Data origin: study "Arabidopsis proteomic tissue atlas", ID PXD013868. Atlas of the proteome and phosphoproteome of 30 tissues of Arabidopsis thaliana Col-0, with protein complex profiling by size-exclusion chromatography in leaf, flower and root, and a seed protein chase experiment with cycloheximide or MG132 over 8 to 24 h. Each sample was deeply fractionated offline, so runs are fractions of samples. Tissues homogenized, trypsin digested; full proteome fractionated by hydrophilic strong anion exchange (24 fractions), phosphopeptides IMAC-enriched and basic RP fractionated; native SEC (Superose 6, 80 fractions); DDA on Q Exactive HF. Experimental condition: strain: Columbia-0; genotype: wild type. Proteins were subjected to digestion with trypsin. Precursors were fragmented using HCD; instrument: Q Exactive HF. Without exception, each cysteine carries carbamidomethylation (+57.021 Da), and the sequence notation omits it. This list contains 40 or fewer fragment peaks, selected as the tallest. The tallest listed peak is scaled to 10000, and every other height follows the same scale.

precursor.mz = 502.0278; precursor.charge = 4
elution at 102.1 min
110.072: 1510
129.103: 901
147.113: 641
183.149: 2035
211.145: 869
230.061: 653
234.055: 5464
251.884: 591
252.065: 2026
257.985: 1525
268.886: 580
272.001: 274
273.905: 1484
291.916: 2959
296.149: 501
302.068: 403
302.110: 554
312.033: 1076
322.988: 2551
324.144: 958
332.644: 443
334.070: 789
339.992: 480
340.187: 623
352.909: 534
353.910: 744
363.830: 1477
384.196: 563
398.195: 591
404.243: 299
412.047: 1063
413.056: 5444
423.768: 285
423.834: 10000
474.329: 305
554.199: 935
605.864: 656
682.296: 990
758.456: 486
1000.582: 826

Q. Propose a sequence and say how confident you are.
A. HWDDKIPIEIFHLTLK (prob. 99%)

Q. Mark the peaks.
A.
mz,ion
147.113,y1
474.329,y4
758.456,y6
1000.582,y8
605.864,y10(2+)
404.243,y10(3+)
324.144,b2
554.199,b4
682.296,b5
398.195,b6(2+)
129.103,y1-18
332.644,b5-18(2+)
296.149,a2
110.072,imm H

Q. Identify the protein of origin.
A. Sister chromatid cohesion protein PDS5 homolog A (PDS5A, B6EUB3), residues 867 to 882 (shared; other genes: 4).